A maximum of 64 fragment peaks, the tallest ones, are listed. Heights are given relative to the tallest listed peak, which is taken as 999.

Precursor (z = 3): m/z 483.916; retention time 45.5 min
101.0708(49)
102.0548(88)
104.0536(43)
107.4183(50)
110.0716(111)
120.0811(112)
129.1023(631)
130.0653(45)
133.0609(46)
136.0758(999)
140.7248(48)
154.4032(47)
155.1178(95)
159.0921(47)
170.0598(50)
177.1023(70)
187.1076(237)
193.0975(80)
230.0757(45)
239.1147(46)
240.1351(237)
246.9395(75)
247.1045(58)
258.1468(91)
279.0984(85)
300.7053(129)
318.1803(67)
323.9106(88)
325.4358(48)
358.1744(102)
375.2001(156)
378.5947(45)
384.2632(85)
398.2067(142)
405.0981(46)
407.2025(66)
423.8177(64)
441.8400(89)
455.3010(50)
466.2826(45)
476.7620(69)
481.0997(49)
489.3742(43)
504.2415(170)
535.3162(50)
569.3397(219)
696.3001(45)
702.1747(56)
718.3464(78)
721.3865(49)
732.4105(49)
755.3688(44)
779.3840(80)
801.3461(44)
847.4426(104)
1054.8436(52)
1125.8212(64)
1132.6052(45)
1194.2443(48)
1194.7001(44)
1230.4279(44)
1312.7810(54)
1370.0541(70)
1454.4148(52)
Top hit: KALAAGGYDVEKNN
Match probability: 99%
Explained intensity: 35%; Protein: Histone H1.5 (H1-5, P16401); Protein positions: 67-80; Species: Homo sapiens; Order not fixed by the main ion series: K1-A4
Fragment matches: 136.0758 -> imm. Y, 569.3397 -> b7, 504.2415 -> y4, 375.2001 -> y3, 847.4426 -> b9, 358.1744 -> y3-NH3, 102.0548 -> imm. E, 384.2632 -> b4, 718.3464 -> y6, 247.1045 -> y2, 455.3010 -> b5, 732.4105 -> b8, 133.0609 -> y1, 230.0757 -> y2-NH3

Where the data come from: The sample was sourced from Homo sapiens. Sample details: material: peripheral blood mononuclear cells; clinical group: acute myeloid leukemia; extract: HLA-bound peptides (immunoprecipitation). The peptides were analyzed without enzymatic digestion. Peptides were fragmented with HCD.